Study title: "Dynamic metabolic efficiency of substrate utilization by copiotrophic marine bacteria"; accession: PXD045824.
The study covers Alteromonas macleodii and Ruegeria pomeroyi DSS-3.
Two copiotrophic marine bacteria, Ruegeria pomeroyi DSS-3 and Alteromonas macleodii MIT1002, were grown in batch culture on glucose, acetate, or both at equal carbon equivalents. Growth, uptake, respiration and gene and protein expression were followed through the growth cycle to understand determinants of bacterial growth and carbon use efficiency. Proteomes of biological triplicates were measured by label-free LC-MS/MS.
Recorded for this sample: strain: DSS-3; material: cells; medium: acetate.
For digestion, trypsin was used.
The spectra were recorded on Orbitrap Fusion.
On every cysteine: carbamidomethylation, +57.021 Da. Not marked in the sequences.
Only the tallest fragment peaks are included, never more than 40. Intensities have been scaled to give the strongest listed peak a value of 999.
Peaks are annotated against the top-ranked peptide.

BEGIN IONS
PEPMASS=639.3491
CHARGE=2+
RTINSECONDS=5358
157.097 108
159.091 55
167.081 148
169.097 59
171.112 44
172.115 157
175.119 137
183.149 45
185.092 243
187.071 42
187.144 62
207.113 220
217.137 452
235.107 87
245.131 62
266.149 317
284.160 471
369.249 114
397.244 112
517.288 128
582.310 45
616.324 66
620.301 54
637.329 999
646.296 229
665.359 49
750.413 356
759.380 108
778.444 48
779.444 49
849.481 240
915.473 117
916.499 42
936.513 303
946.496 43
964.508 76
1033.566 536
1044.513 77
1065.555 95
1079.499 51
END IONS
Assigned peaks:
- 637.33: y(5)
- 1033.57: y(9)
- 284.16: int PSV
- 217.14: a(2)
- 750.41: y(6)
- 266.15: int PSV-H2O
- 936.51: y(8)
- 185.09: int PS
- 849.48: y(7)
- 167.08: int PS-H2O
- 175.12: y(1)
- 517.29: y(9) 2+
- 397.24: int IPSV
- 157.10: int PS-CO
- 245.13: b(2)
- 620.30: y(5)-NH3
Best hit: MIPSVLPTYTR
How sure: 99%
Error: -1.0 ppm
Protein match: Acetylornithine aminotransferase (argD, Q5LUU0)
Position in protein: 1-11
Organism: Ruegeria pomeroyi
Observed mass: 1276.684 Da